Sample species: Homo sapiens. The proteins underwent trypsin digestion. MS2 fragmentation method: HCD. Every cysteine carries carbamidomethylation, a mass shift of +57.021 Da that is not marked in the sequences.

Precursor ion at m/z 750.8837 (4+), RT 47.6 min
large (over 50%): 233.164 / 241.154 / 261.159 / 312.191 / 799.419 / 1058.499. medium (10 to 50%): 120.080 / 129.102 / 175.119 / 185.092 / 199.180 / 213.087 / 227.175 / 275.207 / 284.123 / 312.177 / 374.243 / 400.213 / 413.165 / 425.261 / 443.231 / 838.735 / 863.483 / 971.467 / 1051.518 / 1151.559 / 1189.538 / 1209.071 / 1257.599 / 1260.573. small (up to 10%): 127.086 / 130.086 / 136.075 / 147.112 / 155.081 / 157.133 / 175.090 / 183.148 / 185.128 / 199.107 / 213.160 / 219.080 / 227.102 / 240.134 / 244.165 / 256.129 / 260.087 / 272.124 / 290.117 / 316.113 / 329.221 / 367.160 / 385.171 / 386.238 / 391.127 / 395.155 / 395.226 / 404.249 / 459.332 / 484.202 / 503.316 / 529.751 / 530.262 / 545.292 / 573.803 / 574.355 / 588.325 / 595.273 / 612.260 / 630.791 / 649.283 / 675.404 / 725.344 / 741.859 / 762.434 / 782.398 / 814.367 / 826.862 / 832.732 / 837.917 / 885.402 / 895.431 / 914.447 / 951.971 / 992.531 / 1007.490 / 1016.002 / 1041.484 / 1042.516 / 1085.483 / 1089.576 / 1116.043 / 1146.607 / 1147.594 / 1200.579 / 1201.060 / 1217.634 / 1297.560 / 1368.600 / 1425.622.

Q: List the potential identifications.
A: FLLLPDAEAQLDREGDAGPETSTAVEKK
Estimated probability: 0.99
Lower-ranked matches: -

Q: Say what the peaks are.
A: 120.080 imm F, 129.102 y_1-H2O, 130.086 y_1-NH3, 147.112 y_1, 233.164 a_2, 261.159 b_2, 272.124 internal AEA, 275.207 y_2, 284.123 internal PDA, 316.113 internal DAE, 374.243 b_3, 385.171 internal GPET, 386.238 y_3-H2O, 404.249 y_3, 413.165 internal PDAE, 484.202 internal PDAEA, 503.316 y_4, 545.292 y_10++, 573.803 y_11++, 574.355 y_5, 612.260 internal PDAEAQ, 675.404 y_6, 762.434 y_7, 837.917 y_16++, 838.735 y_24+++, 863.483 y_8, 895.431 y_17++, 951.971 y_18++, 992.531 y_9, 1007.490 y_19-NH3++, 1016.002 y_19++, 1042.516 y_20-H2O++, 1051.518 y_20++, 1089.576 y_10, 1116.043 y_21++, 1146.607 y_11, 1151.559 y_22++, 1209.071 y_23++, 1217.634 y_12, 1257.599 y_24++

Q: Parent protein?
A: Transmembrane protein 128 (TMEM128, Q5BJH2), residues 14 to 41.

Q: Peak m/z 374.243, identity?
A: m/z 374.243 is assigned as b_3, that is, the first 3 residues (FLL), charge 1+.